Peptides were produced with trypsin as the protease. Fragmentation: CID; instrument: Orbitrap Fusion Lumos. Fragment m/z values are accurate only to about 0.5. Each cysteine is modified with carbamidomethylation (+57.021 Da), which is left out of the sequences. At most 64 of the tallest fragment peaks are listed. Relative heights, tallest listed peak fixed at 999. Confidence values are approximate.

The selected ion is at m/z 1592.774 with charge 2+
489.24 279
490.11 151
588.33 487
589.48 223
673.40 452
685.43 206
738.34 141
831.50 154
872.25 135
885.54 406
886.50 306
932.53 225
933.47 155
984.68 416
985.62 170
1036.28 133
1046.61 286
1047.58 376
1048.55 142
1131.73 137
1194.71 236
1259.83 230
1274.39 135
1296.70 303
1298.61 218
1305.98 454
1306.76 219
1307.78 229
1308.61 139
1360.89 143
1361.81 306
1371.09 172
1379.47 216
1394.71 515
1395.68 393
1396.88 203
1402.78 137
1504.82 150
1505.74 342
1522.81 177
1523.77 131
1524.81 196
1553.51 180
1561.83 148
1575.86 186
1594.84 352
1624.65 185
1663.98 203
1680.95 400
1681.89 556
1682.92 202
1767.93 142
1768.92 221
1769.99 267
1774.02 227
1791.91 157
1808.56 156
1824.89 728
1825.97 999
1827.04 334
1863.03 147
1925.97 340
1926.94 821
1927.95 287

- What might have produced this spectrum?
  LDAEFPLVVFQTGSGTQSNM(+15.99)NTNEVISNR
Probability correct: 99%

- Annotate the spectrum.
  489.24: y4, 588.33: y5, 589.48: y5 13C, 673.40: b6, 831.50: y7, 885.54: b8, 932.53: y8, 933.47: y8 13C, 984.68: b9, 985.62: b9 13C, 1046.61: y9, 1131.73: b10, 1259.83: b11, 1307.78: y11, 1308.61: y11 13C, 1360.89: b12, 1394.71: y12, 1395.68: y12 13C, 1504.82: b14, 1505.74: y13-NH3, 1522.81: y13, 1523.77: y13 13C, 1561.83: b15, 1680.95: y15, 1767.93: y16, 1774.02: b17-NH3, 1824.89: y17, 1825.97: y17 13C, 1925.97: y18

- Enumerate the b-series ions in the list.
  b6, b8, b9, b10, b11, b12, b14 and b15.

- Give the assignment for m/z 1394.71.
  Ion y12 is the peak at m/z 1394.71: the last 12 residues (SNMNTNEVISNR), charge 1+.

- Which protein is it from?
  Fumarate hydratase class II (fumC, U1FE75), residues 87 to 115.